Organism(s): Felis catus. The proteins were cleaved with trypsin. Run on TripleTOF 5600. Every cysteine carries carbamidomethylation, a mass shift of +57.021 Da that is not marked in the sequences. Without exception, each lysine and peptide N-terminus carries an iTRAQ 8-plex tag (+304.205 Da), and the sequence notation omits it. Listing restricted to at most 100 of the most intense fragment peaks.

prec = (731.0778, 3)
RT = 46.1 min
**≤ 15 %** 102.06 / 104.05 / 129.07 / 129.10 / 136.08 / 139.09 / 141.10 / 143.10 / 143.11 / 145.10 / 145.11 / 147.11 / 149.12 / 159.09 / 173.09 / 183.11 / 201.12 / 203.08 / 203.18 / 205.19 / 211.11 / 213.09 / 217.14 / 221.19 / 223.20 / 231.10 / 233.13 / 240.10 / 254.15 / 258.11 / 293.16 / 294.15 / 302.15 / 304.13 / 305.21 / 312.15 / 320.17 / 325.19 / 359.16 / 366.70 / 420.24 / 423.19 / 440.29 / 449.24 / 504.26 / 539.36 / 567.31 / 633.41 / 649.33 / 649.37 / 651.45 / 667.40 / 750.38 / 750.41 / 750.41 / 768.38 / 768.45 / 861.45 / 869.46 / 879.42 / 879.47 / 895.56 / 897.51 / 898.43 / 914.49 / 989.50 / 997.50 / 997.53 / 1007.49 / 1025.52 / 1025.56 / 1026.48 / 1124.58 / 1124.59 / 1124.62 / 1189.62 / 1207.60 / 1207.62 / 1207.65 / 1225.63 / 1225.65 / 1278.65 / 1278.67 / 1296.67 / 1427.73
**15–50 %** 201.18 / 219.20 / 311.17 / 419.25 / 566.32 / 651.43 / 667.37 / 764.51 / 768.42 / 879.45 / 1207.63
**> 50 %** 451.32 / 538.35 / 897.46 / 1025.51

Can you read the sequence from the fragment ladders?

The precursor at m/z 731.0778, charge 3+, has a neutral mass of 2190.212 Da.

We read the y series from the C-terminus, starting from water plus a proton (19.018):
y1 451.32: +432.30 = K(+304.21)
y2 538.35: +87.03 = S
y3 651.43: +113.08 = L/I
y4 764.51: +113.08 = L/I
y5 895.56: +131.05 = M
What is left from the last y ion to MH+: 1295.66 = a gap of unknown composition

b series, N-terminal residue first, counted from a proton (1.007):
b1 419.25: +418.24 = N with the terminal +304.21
b2 566.32: +147.07 = F
b3 667.37: +101.05 = T
b4 768.42: +101.05 = T
b5 897.46: +129.04 = E
b6 1025.52: +128.06 = Q
b7 1124.59: +99.07 = V
b8 1225.63: +101.04 = T
b9 1296.67: +71.04 = A

Sequence matched: NFTTEQVTAMLLSK (theoretical mass 2190.218 Da). These steps cannot tell L from I.

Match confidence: very strong
Explained peaks: 102.06 is immonium E, 104.05 is immonium M, 173.09 is int TA, 183.11 is int VT-H2O, 201.12 is int VT, 203.08 is int AM, 240.10 is int EQ-H2O, 258.11 is int EQ, 304.13 is int TAM, 305.21 is intact tag, 359.16 is int TEQ, 419.25 is b1, 451.32 is y1, 538.35 is y2, 566.32 is b2, 633.41 is y3-H2O, 649.37 is b3-H2O, 651.43 is y3, 667.37 is b3, 750.41 is b4-H2O, 764.51 is y4, 768.42 is b4, 869.46 is a5, 879.45 is b5-H2O, 895.56 is y5, 897.46 is b5, 1007.49 is b6-H2O, 1025.52 is b6, 1124.59 is b7, 1207.62 is b8-H2O, 1225.63 is b8, 1278.67 is b9-H2O, 1296.67 is b9